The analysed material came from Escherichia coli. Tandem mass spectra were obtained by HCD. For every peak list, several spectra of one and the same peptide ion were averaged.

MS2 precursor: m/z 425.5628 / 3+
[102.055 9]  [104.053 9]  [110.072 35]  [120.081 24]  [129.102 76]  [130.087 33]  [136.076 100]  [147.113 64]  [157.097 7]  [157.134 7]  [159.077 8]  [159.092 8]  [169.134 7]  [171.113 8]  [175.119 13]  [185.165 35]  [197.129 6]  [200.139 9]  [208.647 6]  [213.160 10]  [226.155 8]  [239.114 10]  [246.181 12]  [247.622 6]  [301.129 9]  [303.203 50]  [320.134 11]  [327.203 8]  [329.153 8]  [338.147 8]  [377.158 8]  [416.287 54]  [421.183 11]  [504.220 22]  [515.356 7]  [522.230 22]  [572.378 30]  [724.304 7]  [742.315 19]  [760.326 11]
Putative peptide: EAHTTYGVIGVK
Confidence in the match: 99%
Elemental formula: C57H91N15O18
Monoisotopic mass: 1273.6667 Da
Order not shown by the fragments: E1-H3, T4-Y6
Interpreted peaks:
| m/z | ion |
|---|---|
| 102.055 | a1+ |
| 110.072 | Imm-H |
| 129.102 | y1-H2O+ |
| 130.087 | y1-NH3+ |
| 136.076 | Imm-Y |
| 147.113 | y1+ |
| 157.097 | internal GV |
| 171.113 | internal IG |
| 185.165 | internal VI-CO |
| 208.647 | y4++ |
| 213.160 | internal VI |
| 239.114 | internal HT |
| 246.181 | y2+ |
| 303.203 | y3+ |
| 320.134 | b3-H2O+ |
| 327.203 | internal GVIG |
| 338.147 | b3+ |
| 416.287 | y4+ |
| 421.183 | b4-H2O+ |
| 515.356 | y5+ |
| 522.230 | b5-H2O+ |
| 572.378 | y6+ |
| 742.315 | b7-H2O+ |
| 760.326 | b7+ |